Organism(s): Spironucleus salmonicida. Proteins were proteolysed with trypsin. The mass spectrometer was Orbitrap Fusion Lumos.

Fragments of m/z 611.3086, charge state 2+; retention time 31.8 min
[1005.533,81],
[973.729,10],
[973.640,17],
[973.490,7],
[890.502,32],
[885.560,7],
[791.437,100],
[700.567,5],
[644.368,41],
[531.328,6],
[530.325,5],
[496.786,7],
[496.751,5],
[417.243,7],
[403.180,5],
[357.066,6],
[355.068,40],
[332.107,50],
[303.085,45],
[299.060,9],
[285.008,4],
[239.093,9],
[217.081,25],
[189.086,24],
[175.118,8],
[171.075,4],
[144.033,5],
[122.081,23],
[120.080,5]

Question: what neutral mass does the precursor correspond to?
Evaluating 2 × (m/z − 1.00728) gives 1220.603 Da.

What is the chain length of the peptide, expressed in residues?
Peptide length = 10 residues.

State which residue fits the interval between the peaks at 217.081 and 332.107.
The separation is 115.026, consistent with aspartate (D) at residue mass 115.027.

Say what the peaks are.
{"imm(F)": 120.080, "y1": 175.118, "a2": 189.086, "b2": 217.081, "b3": 332.107, "y3": 417.243, "y4": 530.325, "y5": 644.368, "y6": 791.437, "y7": 890.502, "y8": 1005.533}

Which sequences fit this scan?
SEDVFNLLER
Certainty: very strong, 99%
Competing matches: nothing close

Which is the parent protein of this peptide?
Uncharacterized protein (SS50377_25602, A0A9P8RWF4), residues 1152 to 1161; it is shared, with other genes numbering 7.

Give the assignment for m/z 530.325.
m/z 530.325, ion y4, the last 4 residues (LLER), charge 1+.